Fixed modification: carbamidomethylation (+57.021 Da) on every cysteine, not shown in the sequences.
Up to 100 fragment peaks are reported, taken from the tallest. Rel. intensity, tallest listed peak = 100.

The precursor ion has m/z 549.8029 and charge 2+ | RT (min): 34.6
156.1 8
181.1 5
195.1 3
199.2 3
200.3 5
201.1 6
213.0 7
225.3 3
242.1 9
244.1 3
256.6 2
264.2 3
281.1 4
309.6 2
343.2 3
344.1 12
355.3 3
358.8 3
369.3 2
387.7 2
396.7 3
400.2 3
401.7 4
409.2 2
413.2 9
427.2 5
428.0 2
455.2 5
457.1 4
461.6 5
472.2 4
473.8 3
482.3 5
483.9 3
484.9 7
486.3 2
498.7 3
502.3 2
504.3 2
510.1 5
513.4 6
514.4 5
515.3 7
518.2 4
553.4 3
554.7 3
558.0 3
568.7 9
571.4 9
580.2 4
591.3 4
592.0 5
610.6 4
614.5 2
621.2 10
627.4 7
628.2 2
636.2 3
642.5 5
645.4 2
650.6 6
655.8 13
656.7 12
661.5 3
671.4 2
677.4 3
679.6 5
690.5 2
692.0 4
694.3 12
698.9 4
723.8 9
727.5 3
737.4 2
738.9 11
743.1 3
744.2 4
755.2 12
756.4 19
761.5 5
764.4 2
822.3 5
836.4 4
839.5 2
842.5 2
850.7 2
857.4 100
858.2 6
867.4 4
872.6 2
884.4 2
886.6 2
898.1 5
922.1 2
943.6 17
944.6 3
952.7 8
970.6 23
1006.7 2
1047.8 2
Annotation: 156.1 y1; 195.1 y2-18; 213.0 y2; 242.1 b2; 343.2 b3; 344.1 y3; 455.2 b4-17; 472.2 b4; 553.4 b5-18; 571.4 b5; 627.4 y6; 628.2 y6 isotope; 727.5 a7; 737.4 b7-18; 756.4 y7; 857.4 y8; 858.2 y8 isotope; 943.6 b9; 944.6 b9 isotope; 970.6 y9
Top hit: KITEVALMGH - 99%
Modifications: none | Elemental formula: C48H83N13O14S | Calculated monoisotopic mass: 1097.5903 Da | Explained intensity: 41% | Backbone bonds with an ion: 8 of 9 | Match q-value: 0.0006 | Source protein: Apolipoprotein B-100 (APOB, P04114) | Location: 1100-1109 | Organism: Homo sapiens | Neutral mass: 1097.591 Da | Peptide ends: one end was not made by the enzyme | Order not fixed by the main ion series: A6-L7

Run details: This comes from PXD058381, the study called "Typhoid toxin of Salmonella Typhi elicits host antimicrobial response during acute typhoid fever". Organism(s): Homo sapiens. Recorded for this sample: material: blood plasma, immunodepleted of 14 abundant proteins. Peptides were generated by digestion with trypsin. Spectra were recorded on LTQ Orbitrap Elite using CID fragmentation. Expect fragment mass errors of up to 0.5 m/z.